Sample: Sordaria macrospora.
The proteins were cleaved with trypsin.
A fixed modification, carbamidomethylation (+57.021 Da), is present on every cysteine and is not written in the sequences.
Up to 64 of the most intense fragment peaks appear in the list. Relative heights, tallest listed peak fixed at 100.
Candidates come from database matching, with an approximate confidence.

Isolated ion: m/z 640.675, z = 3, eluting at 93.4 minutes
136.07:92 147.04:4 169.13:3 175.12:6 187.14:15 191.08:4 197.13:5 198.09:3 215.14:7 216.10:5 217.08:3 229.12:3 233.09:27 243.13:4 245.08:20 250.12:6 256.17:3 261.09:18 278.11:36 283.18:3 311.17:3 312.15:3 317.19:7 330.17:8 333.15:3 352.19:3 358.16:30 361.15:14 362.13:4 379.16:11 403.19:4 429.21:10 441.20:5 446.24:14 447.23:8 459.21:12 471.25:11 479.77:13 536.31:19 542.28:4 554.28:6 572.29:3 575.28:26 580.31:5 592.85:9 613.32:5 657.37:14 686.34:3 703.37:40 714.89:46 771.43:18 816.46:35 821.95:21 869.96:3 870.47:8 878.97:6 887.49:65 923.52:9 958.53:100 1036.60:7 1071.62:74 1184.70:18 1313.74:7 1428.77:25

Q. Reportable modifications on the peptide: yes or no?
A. No modification to report.

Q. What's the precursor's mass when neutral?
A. Take the m/z, subtract 1.00728, multiply what remains by 3, and you get 1919.003 Da.

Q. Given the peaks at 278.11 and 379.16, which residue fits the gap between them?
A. A gap of 101.05 fits threonine (T), residue mass 101.05.

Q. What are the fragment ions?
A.
m/z 175.12: y1
m/z 317.19: y3
m/z 446.24: y4
m/z 575.28: y5
m/z 703.37: y6
m/z 352.19: y6++
m/z 816.46: y7
m/z 887.49: y8
m/z 958.53: y9
m/z 479.77: y9++
m/z 1071.62: y10
m/z 536.31: y10++
m/z 1184.70: y11
m/z 592.85: y11++
m/z 1313.74: y12
m/z 657.37: y12++
m/z 1428.77: y13
m/z 714.89: y13++
m/z 771.43: y14++
m/z 821.95: y15++
m/z 878.97: y16++
m/z 278.11: b2
m/z 379.16: b3
m/z 429.21: y4-NH3
m/z 870.47: y8-NH3
m/z 869.96: y16-H2O++
m/z 261.09: b2-NH3
m/z 361.15: b3-H2O
m/z 362.13: b3-NH3
m/z 250.12: a2
m/z 187.14: internal TI-CO
m/z 197.13: internal TI-H2O
m/z 198.09: internal NT-H2O
m/z 215.14: internal TI
m/z 216.10: internal NT
m/z 217.08: internal DE-CO
m/z 229.12: internal ID
m/z 243.13: internal EI
m/z 245.08: internal DE
m/z 256.17: internal IAA
m/z 312.15: internal TID-H2O
m/z 330.17: internal TID
m/z 358.16: internal IDE
m/z 459.21: internal TIDE
m/z 471.25: internal IDEI

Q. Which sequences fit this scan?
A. YNTIDEIIAALKEEAAR, secure

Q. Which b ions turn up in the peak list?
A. b2 and b3.

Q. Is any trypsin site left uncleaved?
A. 1 altogether: after K12.

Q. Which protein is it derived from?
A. 3-hydroxyisobutyryl-CoA hydrolase (SMACR_02624, A0A8S9A3M2), residues 311 to 327.

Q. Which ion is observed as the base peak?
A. m/z 958.53, ion y9, the last 9 residues (AALKEEAAR), charge 1+.